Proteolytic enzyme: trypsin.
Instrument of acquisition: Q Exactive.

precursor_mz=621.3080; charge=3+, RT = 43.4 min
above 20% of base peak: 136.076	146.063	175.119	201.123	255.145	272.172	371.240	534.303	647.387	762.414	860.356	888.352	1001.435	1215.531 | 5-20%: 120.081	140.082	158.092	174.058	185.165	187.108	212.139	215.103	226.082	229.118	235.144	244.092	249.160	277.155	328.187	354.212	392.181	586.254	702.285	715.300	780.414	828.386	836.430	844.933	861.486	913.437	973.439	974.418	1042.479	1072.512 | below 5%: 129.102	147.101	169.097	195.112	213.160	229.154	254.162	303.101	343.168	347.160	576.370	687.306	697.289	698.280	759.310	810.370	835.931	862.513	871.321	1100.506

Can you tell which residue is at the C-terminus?
That is arginine (R).

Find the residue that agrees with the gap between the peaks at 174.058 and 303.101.
The difference is 129.043, which corresponds to glutamate (E), residue mass 129.043.

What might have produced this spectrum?
(ac)-MENERGELVDLYVPR, very high, 99%

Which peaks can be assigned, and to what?
175.119: y1
272.172: y2
371.240: y3
534.303: y4
647.387: y5
762.414: y6
861.486: y7
780.414: y13++
844.933: y14++
174.058: b1
303.101: b2
702.285: b5
759.310: b6
888.352: b7
1001.435: b8
1100.506: b9
1215.531: b10
158.092: y1-NH3
254.162: y2-H2O
255.145: y2-NH3
354.212: y3-NH3
835.931: y14-H2O++
871.321: b7-NH3
146.063: a1
860.356: a7
973.439: a8
1072.512: a9
185.165: internal LV-CO
187.108: internal VD-CO
201.123: internal DL-CO
213.160: internal LV
215.103: internal VD
226.082: internal EN-H2O
229.118: internal DL
244.092: internal EN
249.160: internal LY-CO
277.155: internal LY
328.187: internal LVD
392.181: internal DLY
136.076: imm. Y
836.430: y14-H2O++ isotope

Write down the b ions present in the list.
b1, b2, b5, b6, b7, b8, b9 and b10.

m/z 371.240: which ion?
The signal at m/z 371.240 is annotated y3: the last 3 residues (VPR), charge 1+.